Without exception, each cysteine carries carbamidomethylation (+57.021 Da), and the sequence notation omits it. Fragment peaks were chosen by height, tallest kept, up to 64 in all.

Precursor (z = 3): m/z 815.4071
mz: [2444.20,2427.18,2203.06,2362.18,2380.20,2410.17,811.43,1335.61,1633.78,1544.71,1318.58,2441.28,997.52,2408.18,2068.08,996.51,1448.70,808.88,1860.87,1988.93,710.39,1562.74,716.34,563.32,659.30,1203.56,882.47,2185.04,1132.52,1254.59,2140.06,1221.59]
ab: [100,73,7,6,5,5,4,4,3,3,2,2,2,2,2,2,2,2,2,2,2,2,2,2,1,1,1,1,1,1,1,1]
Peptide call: QLTLQHHM[Oxidation]GSADLNATFYGPVK
Confidence in the match: good, 90%
Modifications: oxidation on M8
Mass error: +1.7 ppm
Bond coverage: 9 of 21
Measured neutral mass: 2443.199 Da
Order not shown by the fragments: Q1-L2, T3-L4, H6-D12, Y18-K22
Marked peaks: y5+ at 563.32 | y6+ at 710.39 | y7+ at 811.43 | y8+ at 882.47 | y9+ at 996.51 | y17+ at 1860.87 | y18+ at 1988.93 | y20+ at 2203.06 | b12+ at 1335.61 | b13+ at 1448.70 | b14+ at 1562.74 | b15+ at 1633.78 | y20-H2O+ at 2185.04 | b10-NH3+ at 1132.52 | b11-NH3+ at 1203.56 | b12-NH3+ at 1318.58 | b12-H2O++ at 659.30 | b13-NH3++ at 716.34 | b14-H2O+ at 1544.71 | b15-NH3++ at 808.88 | prec+ at 2444.20 | y9+ 13C at 997.52

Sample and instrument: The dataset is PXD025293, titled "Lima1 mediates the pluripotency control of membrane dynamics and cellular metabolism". Organism: Mus musculus. Proximity-biotinylated lysates (1 mg) digested with LysC/trypsin; biotinylated peptides enriched with anti-biotin antibody beads; C18 Stage tips; nanoElute C18 90 min gradient; timsTOF Pro positive mode PASEF. Sample conditions: treatment: proximity-dependent biotinylation of Lima1 interactors; extract: anti-biotin antibody enrichment of biotinylated peptides. Peptides were produced with trypsin as the protease. Spectra from timsTOF Pro. These are deconvoluted peaks, so an ion of higher charge, the precursor included, can appear at its 1+ m/z.